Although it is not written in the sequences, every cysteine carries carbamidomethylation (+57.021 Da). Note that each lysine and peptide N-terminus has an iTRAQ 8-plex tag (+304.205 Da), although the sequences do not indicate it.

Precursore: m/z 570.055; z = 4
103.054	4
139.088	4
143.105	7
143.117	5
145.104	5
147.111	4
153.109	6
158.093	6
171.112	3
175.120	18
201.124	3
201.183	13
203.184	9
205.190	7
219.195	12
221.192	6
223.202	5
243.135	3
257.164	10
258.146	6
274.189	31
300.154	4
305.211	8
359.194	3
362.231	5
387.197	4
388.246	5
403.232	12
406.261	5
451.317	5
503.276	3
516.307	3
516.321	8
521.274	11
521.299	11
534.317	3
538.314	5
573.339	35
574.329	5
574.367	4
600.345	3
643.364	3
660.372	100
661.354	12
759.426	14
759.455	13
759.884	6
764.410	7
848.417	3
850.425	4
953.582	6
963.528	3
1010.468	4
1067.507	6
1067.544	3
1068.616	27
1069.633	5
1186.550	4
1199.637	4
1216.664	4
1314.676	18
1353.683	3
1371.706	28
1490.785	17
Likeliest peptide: TDKDMDGFVSGLEVR (99%)
Formula: C84[13C]14H161N25[15N]2O32S; Share of listed intensity explained: 61%; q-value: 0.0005; Protein match: Epidermal growth factor receptor pathway substrate 15 (EPS15, A0ABI7Z131); Precursor neutral mass: 2276.191 Da; Residues the ladder does not order: D2-K3
Fragment annotation:
mz,ion
143.117,internal GL-28
158.093,y1-17
171.112,internal GL
175.120,y1
243.135,internal LE
257.164,y2-17
258.146,internal SGL
274.189,y2
300.154,internal GLE
305.211,tag ion
403.232,y3
406.261,b1
503.276,b2-18
516.321,y4
573.339,y5
660.372,y6
759.426,y7
759.884,b8(2+)
953.582,b3
963.528,y9
1068.616,b4
1199.637,b5
1314.676,b6
1353.683,b7-18
1371.706,b7

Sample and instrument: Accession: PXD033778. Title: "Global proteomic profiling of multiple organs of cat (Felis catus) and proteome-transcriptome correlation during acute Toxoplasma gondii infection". The material is from Felis catus. Sample conditions: time: 7 days post-infection. Proteins were cut into peptides with trypsin. Instrument for these spectra: TripleTOF 5600.